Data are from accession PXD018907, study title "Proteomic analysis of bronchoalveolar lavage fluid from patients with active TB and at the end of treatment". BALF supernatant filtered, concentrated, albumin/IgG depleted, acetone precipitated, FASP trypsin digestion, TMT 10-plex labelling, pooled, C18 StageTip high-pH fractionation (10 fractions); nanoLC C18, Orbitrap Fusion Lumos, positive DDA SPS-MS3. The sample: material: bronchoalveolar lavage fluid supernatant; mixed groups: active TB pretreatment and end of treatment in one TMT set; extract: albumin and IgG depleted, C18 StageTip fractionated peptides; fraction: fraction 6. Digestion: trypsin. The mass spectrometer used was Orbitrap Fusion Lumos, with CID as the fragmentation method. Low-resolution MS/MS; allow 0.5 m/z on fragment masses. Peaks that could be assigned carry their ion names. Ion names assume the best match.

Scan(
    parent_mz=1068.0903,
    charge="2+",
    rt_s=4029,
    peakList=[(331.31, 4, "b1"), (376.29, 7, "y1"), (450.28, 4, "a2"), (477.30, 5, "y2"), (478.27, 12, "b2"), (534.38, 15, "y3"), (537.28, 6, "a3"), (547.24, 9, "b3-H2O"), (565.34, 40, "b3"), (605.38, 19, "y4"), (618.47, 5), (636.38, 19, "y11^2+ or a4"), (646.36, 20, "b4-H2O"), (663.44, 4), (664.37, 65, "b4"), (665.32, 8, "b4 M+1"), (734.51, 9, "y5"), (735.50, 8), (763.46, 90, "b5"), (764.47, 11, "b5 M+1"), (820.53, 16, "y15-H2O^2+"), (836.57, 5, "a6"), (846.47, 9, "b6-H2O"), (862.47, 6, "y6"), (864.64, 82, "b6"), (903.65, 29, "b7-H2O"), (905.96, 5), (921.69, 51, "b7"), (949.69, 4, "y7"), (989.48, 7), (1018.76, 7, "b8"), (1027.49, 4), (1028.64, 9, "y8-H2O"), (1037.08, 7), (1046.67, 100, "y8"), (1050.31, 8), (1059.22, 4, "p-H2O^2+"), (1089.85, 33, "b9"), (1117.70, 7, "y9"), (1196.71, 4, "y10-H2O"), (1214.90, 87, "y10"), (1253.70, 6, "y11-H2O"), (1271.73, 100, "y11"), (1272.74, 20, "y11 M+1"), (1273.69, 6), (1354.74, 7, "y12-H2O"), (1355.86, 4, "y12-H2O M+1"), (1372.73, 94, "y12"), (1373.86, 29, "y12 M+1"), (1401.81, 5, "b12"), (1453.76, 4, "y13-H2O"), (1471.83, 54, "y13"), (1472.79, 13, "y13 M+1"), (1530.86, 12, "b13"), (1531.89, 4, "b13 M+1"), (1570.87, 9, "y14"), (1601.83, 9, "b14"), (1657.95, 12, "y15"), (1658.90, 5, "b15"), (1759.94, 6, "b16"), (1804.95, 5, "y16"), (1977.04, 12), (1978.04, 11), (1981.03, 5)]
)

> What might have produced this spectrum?
[TMT6plex]-TFSVVTGPAPSQEAGTK[TMT6plex]
P(correct): 0.99
Runners-up: -

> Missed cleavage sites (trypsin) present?
No, none.

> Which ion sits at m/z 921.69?
The annotation at m/z 921.69 is b7, which stands for the first 7 residues (TFSVVTG), charge 1+.

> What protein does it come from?
Protein-glutamine gamma-glutamyltransferase 2 (TGM2, P21980), residues 58 to 74.

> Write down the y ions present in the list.
y1, y2, y3, y4, y5, y6, y7, y8, y9, y10, y11, y12, y13, y14, y15 and y16.